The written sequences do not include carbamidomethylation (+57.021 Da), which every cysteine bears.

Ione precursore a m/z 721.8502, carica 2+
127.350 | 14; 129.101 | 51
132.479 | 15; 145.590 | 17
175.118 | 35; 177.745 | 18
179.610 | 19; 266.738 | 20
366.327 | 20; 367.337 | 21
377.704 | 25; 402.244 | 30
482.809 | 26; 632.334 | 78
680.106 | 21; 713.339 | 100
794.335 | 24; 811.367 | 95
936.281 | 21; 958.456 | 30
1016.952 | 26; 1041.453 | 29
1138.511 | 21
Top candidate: RDVNPNDTENIR [probable]
Molecular formula: C57H95N21O23
Explained intensity: 56%
Bond coverage: 4 of 11
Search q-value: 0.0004
From protein: Phospholipid/glycerol acyltransferase (Fjoh_2394, A5FH98)
Protein positions: 138-149
Species: Flavobacterium johnsoniae
Precursor neutral mass: 1441.686 Da
Residues whose order the peaks leave open: R1-N4, P5-D7, T8-E9, N10-I11
Ion assignments: 713.34 (parent-NH3²⁺), 811.37 (b7), 632.33 (y5), 175.12 (y1), 402.24 (y3), 958.46 (y8), 1041.45 (b9), 794.34 (b7-NH3)

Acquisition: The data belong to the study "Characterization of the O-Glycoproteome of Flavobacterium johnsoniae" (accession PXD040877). Taxonomy: Flavobacterium johnsoniae UW101. Conditions of this sample: strain: UW101; extract: SDS-PAGE gel bands, trypsin digest. Protease: trypsin. Acquisition instrument: Orbitrap Fusion Lumos.